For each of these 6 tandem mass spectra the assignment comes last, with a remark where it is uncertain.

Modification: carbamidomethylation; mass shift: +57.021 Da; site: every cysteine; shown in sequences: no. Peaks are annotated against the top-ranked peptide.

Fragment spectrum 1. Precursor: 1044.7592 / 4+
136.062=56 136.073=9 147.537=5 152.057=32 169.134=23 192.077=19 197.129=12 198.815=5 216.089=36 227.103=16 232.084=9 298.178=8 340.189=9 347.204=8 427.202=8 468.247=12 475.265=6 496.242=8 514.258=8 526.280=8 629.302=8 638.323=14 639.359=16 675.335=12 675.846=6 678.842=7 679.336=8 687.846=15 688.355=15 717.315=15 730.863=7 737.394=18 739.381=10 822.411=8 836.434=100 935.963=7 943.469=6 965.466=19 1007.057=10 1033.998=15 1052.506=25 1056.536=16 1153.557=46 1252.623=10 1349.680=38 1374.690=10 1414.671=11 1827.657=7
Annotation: no ion series assigned
Suggested sequence: no confident match
Observed mass: 4175.008 Da

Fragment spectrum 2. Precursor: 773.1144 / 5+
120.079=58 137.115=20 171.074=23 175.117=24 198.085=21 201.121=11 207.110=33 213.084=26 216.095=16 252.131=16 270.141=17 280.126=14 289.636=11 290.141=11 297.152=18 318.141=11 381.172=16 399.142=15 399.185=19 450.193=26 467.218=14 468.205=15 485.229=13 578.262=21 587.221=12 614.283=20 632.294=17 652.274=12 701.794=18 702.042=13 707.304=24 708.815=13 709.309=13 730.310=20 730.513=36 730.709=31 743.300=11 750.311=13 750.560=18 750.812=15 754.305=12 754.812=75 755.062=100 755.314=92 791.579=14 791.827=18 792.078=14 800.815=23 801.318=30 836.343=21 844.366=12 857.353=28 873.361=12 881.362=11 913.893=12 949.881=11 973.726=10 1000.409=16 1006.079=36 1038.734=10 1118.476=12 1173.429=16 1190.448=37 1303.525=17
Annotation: no ion series assigned
Suggested sequence: unassigned
Observed mass: 3860.536 Da

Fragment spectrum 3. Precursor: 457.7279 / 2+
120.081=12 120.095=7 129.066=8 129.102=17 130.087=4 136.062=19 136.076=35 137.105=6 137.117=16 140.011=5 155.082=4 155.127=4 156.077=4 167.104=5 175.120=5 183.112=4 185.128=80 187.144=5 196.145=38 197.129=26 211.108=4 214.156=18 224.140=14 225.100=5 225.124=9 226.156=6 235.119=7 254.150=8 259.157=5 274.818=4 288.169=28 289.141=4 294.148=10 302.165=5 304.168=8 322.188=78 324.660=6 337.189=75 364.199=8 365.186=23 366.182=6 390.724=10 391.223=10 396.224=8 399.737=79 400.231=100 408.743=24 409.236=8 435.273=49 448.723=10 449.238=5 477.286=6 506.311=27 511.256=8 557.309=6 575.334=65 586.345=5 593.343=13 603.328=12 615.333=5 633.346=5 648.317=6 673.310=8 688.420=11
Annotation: 185.128 (y1 +R(+10.01)) | 322.188 (y2 +H) | 435.273 (y3 +L) | 506.311 (y4 +A) | 673.310 (y5 +S(+79.97)) | 575.334 (y5-H3PO4) | 288.169 (y5-H3PO4++) | 688.420 (y6-H3PO4) | 224.140 (b2-H2O) | 225.124 (b2-NH3) | 214.156 (a2) | 408.743 (prec-H3PO4++) | 448.723 (prec-H2O++)
Suggested sequence: QLS(+79.97)ALHR(+10.01)
P(correct): 99%
Formula: C29[13C]6H62N9[15N]4O13P | Calculated mass: 913.4410 Da | Observed mass: 913.441 Da

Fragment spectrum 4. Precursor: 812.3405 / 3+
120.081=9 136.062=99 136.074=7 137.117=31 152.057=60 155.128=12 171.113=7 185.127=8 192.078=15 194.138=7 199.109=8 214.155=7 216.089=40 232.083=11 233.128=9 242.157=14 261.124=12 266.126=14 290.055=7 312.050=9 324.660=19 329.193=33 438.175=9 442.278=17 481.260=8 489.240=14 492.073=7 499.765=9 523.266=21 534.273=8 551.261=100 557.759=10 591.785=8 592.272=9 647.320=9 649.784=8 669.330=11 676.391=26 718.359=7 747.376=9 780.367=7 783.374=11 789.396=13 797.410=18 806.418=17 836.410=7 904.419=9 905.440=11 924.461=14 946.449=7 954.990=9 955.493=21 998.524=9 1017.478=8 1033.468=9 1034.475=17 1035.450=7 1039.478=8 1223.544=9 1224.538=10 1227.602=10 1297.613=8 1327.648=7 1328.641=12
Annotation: 155.128 (y1 +K(+8.01)) | 242.157 (y2 +S) | 329.193 (y3 +S) | 442.278 (y4 +L) | 676.391 (y6 +PH) | 557.759 (y10++) | 266.126 (b2 +HQ) | 438.175 (b4 +DG) | 551.261 (b5 +L) | 324.660 (b6++ +P) | 924.461 (b8 +YI) | 1039.478 (b9 +D) | 137.117 (y1-H2O) | 592.272 (y11-H3PO4++) | 649.784 (y12-H3PO4++) | 1223.544 (b11-H3PO4) | 523.266 (a5) | 489.240 (int(PYID)) | 136.074 (imm(Y)) | 1224.538 (b11-H3PO4 13C)
Suggested sequence: HQDGLPYIDDS(+79.97)PSSS(+79.97)PHLSSK(+8.01)
P(correct): 60%
Close rivals: HQDGLPYIDDS(+79.97)PS(+79.97)SSPHLSSK(+8.01), probability 20%; HQDGLPYIDDS(+79.97)PSS(+79.97)SPHLSSK(+8.01), probability 15%
Observed mass: 2434.000 Da

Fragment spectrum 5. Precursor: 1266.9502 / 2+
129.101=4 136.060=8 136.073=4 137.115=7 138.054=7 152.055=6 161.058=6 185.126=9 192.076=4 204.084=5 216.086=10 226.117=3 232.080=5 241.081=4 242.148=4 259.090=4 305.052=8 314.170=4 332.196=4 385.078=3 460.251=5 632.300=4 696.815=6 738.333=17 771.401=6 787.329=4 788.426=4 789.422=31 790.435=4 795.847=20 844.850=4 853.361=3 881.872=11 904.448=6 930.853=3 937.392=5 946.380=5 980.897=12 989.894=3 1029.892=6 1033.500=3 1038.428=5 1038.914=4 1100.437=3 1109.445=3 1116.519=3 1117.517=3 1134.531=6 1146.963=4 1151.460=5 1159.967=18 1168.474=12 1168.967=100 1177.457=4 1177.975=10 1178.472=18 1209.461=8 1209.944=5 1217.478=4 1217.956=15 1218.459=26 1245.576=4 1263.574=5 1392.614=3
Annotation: 185.126 (y1 +R(+10.01)) | 332.196 (y2 +F) | 460.251 (y3 +Q) | 789.422 (y5 +YR(+10.01)) | 904.448 (y6 +D) | 1033.500 (y7 +E) | 1134.531 (y8 +T) | 1263.574 (y9 +E) | 632.300 (y9++) | 1392.614 (y10 +E) | 696.815 (y10++) | 787.329 (y11++ +T(+79.97)) | 844.850 (y12++ +D) | 930.853 (y14++ +GD) | 1116.519 (y8-H2O) | 1117.517 (y8-NH3) | 1245.576 (y9-H2O) | 738.333 (y11-H3PO4++) | 795.847 (y12-H3PO4++) | 853.361 (y13-H3PO4++) | 881.872 (y14-H3PO4++) | 946.380 (y15-H3PO4++) | 1029.892 (y16-H3PO4++) | 1217.956 (prec-H3PO4++) | 136.073 (imm(Y)) | 790.435 (y5 13C) | 1218.459 (prec-H3PO4++ 13C)
Suggested sequence: FNDS(+79.97)EGDDT(+79.97)EETEDYR(+10.01)QFR(+10.01)
P(correct): 99%
Formula: C85[13C]12H139N19[15N]8O48P2 | Calculated mass: 2531.8906 Da | Observed mass: 2531.886 Da

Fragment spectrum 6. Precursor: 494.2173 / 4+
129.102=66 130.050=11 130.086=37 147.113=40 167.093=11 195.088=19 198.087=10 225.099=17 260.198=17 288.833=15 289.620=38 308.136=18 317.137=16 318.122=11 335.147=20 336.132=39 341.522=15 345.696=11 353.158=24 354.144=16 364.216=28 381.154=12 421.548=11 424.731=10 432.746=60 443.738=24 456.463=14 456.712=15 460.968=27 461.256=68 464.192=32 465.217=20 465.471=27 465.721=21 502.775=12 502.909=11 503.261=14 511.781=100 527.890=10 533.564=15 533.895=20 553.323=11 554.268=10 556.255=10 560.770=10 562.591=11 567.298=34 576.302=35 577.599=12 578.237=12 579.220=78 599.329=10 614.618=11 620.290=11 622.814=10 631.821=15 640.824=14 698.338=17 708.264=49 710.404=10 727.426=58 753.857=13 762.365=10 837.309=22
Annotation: 147.113 (y1 +K) | 260.198 (y2 +I) | 560.770 (y10++) | 353.158 (b3 +QSH) | 129.102 (y1-H2O) | 130.086 (y1-NH3) | 727.426 (y7-H3PO4) | 364.216 (y7-H3PO4++) | 432.746 (y8-H3PO4++) | 461.256 (y9-H3PO4++) | 511.781 (y10-H3PO4++) | 576.302 (y11-H3PO4++) | 640.824 (y12-H3PO4++) | 698.338 (y13-H3PO4++) | 762.365 (y14-H3PO4++) | 198.087 (b2-H2O) | 335.147 (b3-H2O) | 336.132 (b3-NH3) | 464.192 (b4-NH3) | 578.237 (b5-H2O) | 579.220 (b5-NH3) | 289.620 (b5-H2O++) | 708.264 (b6-NH3) | 354.144 (b6-H2O++) | 837.309 (b7-NH3) | 167.093 (int(GH-CO)) | 195.088 (int(GH)) | 225.099 (int(SH)) | 381.154 (int(HQD))
Suggested sequence: QSHQDEETGHGQRGS(+79.97)IK
P(correct): 99%
Formula: C75H121N28O33P | Calculated mass: 1972.8388 Da | Observed mass: 1972.840 Da

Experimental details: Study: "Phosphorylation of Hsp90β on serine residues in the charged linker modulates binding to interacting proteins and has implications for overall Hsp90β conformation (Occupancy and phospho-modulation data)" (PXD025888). Sample source (organism): Homo sapiens. The instrument was Orbitrap Fusion.